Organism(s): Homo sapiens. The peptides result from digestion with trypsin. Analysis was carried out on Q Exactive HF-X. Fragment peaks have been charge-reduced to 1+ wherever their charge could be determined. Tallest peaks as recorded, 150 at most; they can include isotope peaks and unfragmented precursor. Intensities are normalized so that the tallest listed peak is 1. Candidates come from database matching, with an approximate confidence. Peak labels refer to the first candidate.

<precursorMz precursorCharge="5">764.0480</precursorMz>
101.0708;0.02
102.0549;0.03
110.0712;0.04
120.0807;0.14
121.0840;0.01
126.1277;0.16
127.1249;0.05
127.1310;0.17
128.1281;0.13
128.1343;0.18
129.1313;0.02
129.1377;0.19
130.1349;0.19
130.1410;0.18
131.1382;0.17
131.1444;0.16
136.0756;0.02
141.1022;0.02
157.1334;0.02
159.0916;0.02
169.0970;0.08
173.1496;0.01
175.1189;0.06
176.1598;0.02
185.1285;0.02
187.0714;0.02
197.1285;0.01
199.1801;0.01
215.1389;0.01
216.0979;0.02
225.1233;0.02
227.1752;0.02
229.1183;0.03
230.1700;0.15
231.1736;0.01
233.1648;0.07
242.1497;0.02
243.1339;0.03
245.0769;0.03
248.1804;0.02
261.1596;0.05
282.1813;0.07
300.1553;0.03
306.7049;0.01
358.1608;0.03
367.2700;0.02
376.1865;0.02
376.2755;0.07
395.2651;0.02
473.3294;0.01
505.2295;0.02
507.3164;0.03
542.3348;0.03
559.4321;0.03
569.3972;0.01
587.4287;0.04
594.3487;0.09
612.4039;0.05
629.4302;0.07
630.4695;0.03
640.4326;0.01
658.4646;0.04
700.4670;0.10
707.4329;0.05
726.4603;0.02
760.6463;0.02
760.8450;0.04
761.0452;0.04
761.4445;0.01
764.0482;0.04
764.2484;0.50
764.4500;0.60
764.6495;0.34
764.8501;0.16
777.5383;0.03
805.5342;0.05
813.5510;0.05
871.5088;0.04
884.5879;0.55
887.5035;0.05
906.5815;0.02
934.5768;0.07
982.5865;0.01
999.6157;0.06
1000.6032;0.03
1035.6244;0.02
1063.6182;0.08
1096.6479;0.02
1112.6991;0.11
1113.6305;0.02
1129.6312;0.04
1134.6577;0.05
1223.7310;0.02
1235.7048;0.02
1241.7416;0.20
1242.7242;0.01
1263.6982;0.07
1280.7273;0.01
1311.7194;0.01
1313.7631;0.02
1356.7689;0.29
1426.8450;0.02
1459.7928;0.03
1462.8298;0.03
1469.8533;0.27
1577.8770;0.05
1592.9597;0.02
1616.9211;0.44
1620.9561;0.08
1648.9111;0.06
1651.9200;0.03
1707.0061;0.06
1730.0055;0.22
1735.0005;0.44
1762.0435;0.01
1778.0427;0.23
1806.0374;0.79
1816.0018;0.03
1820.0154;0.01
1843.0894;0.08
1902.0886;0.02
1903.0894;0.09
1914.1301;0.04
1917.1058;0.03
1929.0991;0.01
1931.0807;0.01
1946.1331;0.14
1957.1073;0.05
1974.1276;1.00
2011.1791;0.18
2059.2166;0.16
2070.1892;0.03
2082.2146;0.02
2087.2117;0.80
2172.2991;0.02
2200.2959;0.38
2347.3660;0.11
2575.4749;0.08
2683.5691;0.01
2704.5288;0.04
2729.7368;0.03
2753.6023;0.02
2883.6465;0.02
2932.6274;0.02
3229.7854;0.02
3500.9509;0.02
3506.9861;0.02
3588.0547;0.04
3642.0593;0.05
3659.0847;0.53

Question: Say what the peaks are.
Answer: 175.1189 is y1; 629.4302 is y3; 700.4670 is y4; 813.5510 is y5; 884.5879 is y6; 999.6157 is y7; 1112.6991 is y8; 1241.7416 is y9; 1356.7689 is y10; 1469.8533 is y11; 1616.9211 is y12; 1730.0055 is y13; 1843.0894 is y14; 1914.1301 is y15; 2011.1791 is y16; 2082.2146 is y17; 2753.6023 is y21; 3229.7854 is y25; 587.4287 is b1; 658.4646 is b2; 805.5342 is b3; 934.5768 is b4; 1063.6182 is b5; 1134.6577 is b6; 1263.6982 is b7; 1620.9561 is b8; 1735.0005 is b9; 1806.0374 is b10; 1903.0894 is b11; 1974.1276 is b12; 2087.2117 is b13; 2200.2959 is b14; 2347.3660 is b15; 2575.4749 is b17; 2704.5288 is b18; 2932.6274 is b20; 612.4039 is y3-NH3; 306.7049 is y3-NH3++; 982.5865 is y7-NH3; 1223.7310 is y9-H2O; 1957.1073 is b12-NH3; 2070.1892 is b13-NH3; 559.4321 is a1; 630.4695 is a2; 777.5383 is a3; 906.5815 is a4; 1035.6244 is a5; 1235.7048 is a7; 1592.9597 is a8; 1707.0061 is a9; 1778.0427 is a10; 1946.1331 is a12; 2059.2166 is a13; 2172.2991 is a14; 760.6463 is precursor-NH3^5; 764.0482 is precursor^5; 141.1022 is AP-CO internal; 157.1334 is AI-CO internal; 169.0970 is AP internal; 185.1285 is AI internal; 187.0714 is DA internal; 199.1801 is II-CO internal; 215.1389 is EL-CO internal; 225.1233 is EL-H2O internal; 227.1752 is II internal; 229.1183 is ID internal; 233.1648 is IF-CO internal; 243.1339 is EL internal; 245.0769 is DE internal; 261.1596 is IF internal; 282.1813 is PAI internal; 300.1553 is LDA internal; 358.1608 is IDE internal; 376.1865 is FID internal; 395.2651 is PAII internal; 505.2295 is FIDE internal; 542.3348 is PAIIF internal; 102.0549 is Imm-E; 120.0807 is Imm-F; 230.1700 is cleaved tag; 126.1277 is reporter ion; 127.1249 is reporter ion; 127.1310 is reporter ion; 128.1281 is reporter ion; 128.1343 is reporter ion; 129.1313 is reporter ion; 129.1377 is reporter ion; 130.1349 is reporter ion; 130.1410 is reporter ion; 131.1382 is reporter ion; 131.1444 is reporter ion; 121.0840 is Imm-F isotope; 231.1736 is cleaved tag isotope; 760.8450 is precursor-NH3^5 isotope; 761.0452 is precursor-NH3^5 2nd isotope

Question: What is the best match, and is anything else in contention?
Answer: (tmt)-K(tmt)AFEEAEK(tmt)NAPAIIFIDELDAIAPK(tmt)R
Confidence in the match: 99%
Other candidates: n/a

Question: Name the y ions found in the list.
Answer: y1, y3, y4, y5, y6, y7, y8, y9, y10, y11, y12, y13, y14, y15, y16, y17, y21 and y25.